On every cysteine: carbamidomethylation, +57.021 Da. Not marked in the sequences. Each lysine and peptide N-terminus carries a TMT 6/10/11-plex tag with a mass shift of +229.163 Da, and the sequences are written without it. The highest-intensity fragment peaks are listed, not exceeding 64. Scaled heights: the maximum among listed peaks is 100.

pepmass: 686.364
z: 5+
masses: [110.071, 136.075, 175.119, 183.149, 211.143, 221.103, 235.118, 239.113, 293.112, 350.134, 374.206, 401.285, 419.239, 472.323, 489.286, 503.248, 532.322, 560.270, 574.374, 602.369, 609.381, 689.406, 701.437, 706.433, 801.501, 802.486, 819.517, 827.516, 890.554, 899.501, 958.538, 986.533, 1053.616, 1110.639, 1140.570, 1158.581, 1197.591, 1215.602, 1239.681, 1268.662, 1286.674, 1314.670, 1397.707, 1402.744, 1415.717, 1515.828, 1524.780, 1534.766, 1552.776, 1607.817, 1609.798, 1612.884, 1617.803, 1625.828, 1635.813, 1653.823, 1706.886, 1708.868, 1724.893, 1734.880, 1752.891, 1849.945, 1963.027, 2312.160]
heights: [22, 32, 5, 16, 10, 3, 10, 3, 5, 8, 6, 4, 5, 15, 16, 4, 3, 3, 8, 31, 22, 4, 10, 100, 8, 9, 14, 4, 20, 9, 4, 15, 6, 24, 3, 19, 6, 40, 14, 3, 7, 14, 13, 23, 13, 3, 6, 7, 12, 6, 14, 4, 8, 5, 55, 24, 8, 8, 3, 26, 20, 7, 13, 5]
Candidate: TTGIVMDSGDGVTHIVPIYEGYALPHAILR picked at isotope +3 - 0.99
Formula: C152[13C]4H247N38[15N]O45S | From protein: Beta-actin-like protein 2 (ACTBL2, Q562R1) | Position in protein: 149-178 | Taxon: Homo sapiens | Observed mass: 3426.784 Da (M+3 peak) | Residues whose order the peaks leave open: T1-G3, M6-V16
Annotation: 110.071 is H immonium, 136.075 is Y immonium, 175.119 is y1, 183.149 is int PI-CO, 211.143 is int PI, 221.103 is int TH-H2O, 235.118 is int PH, 239.113 is int TH, 293.112 is int YE, 350.134 is int YEG, 374.206 is int PIY, 401.285 is y3, 419.239 is int ALPH, 472.323 is y4, 489.286 is b3, 503.248 is int PIYE, 532.322 is int PHAIL, 560.270 is int PIYEG, 574.374 is a4, 602.369 is b4, 609.381 is y5, 689.406 is y6-NH3, 701.437 is b5, 706.433 is y6, 802.486 is y7-NH3, 819.517 is y7, 890.554 is y8, 1053.616 is y9, 1110.639 is y10, 1239.681 is y11, 1402.744 is y12, 1515.828 is y13, 1612.884 is y14

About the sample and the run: The sample originates from Homo sapiens. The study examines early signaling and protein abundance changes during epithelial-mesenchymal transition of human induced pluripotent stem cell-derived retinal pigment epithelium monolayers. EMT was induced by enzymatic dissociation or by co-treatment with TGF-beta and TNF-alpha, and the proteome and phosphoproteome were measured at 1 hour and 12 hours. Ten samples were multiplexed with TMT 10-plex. Conditions of this sample: strain: hiPSC-derived retinal pigment epithelium (from IMR-90 fibroblast iPSCs); material: cells. Proteins were digested with trypsin. The data come from Q Exactive. Peaks come from MaxQuant's processed lists, in which most multiply charged fragments are given as 1+.